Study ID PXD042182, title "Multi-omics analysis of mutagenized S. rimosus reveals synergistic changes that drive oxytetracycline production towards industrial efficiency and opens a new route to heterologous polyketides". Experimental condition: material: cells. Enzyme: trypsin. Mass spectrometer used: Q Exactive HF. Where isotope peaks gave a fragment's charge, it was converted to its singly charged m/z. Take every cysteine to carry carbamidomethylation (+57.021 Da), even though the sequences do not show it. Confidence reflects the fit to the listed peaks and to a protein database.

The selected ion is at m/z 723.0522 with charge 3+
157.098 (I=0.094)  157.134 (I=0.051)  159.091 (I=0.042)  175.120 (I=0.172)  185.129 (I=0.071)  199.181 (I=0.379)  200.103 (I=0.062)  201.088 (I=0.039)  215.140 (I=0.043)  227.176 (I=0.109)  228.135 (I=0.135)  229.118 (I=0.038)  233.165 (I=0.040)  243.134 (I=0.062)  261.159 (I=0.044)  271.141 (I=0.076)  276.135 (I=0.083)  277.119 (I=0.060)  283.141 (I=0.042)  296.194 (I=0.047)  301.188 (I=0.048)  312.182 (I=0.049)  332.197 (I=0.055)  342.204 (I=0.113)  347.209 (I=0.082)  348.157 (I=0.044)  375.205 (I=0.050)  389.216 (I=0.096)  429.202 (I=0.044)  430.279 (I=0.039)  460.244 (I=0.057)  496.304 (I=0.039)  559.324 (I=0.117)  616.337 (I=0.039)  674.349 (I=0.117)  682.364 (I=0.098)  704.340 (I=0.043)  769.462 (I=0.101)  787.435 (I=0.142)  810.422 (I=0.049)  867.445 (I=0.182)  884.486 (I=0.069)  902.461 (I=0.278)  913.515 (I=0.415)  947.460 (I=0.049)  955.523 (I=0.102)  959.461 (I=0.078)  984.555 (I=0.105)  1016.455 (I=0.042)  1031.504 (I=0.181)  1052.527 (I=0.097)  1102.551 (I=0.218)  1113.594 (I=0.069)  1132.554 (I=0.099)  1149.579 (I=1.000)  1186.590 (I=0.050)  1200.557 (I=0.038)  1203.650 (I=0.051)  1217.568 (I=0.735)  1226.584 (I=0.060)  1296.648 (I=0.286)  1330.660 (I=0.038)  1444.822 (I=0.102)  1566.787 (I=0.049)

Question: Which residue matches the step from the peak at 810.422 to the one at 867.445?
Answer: The gap equals 57.023 and corresponds to glycine (G), which has a residue mass of 57.021.

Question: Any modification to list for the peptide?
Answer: Nope.

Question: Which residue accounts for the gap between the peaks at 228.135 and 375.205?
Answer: It works out to 147.070, which fits phenylalanine (F) (residue mass 147.068).

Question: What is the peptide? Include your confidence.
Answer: VGAFILAAQFPGQGQGEALHR [99%]

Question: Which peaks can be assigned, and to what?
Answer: 1149.579 (y11); 1296.648 (y12); 867.445 (y8); 175.120 (y1); 228.135 (b3); 1132.554 (y11-17); 682.364 (y6); 1052.527 (y10); 389.216 (int GAFI); 157.098 (b2); 276.135 (int GAF); 347.209 (a4); 271.141 (int AAQ); 332.197 (int AFI); 375.205 (b4); 1566.787 (y15); 312.182 (y2); 810.422 (y7); 704.340 (y13-17^2+); 283.141 (int PGQ); 496.304 (y4)

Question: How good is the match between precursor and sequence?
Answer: Taking 723.0518 as the calculated m/z, the error equals +0.6 ppm.